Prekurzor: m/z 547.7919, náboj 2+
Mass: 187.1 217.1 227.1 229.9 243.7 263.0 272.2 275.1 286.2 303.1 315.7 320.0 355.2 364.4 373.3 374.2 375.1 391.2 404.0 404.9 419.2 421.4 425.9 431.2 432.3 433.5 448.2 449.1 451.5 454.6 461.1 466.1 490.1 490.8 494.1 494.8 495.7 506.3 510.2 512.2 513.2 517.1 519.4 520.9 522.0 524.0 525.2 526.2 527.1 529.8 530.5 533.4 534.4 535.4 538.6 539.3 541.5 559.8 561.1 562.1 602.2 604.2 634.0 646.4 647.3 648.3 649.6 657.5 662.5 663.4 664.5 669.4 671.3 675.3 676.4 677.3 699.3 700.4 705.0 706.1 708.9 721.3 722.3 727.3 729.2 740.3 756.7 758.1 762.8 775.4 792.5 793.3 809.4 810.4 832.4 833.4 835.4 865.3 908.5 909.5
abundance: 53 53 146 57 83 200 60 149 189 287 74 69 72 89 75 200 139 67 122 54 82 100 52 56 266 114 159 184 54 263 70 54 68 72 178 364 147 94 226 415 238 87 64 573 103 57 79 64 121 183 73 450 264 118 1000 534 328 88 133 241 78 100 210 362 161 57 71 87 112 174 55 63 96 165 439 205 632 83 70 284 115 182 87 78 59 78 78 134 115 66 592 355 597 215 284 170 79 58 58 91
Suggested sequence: ADVYITGDLK
Est. probability: 99%
PTMs: none
Error: +3.4 ppm
Intensity explained: 25%
Bonds covered: 7 of 9
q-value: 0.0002
Assigned peaks: 187.1 b2; 286.2 b3; 431.2 b4-H2O; 432.3 y4; 449.1 b4; 512.2 y9²⁺; 533.4 y5; 538.6 p-H2O²⁺; 646.4 y6; 647.3 y6 iso1; 663.4 b6; 664.5 b6 iso1; 809.4 y7; 810.4 y7 iso1; 835.4 b8; 908.5 y8

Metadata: The analysed material came from Eubacterium limosum. Sample conditions: strain: ATCC 8486; genome: CP019962.1; material: cells; treatment: gamma-butyrobetaine as growth substrate; dose: 50 mM; medium: defined anaerobic low salt medium. Protein cleavage by trypsin. Instrument used: Orbitrap Fusion. Fragment m/z values are accurate only to about 0.5.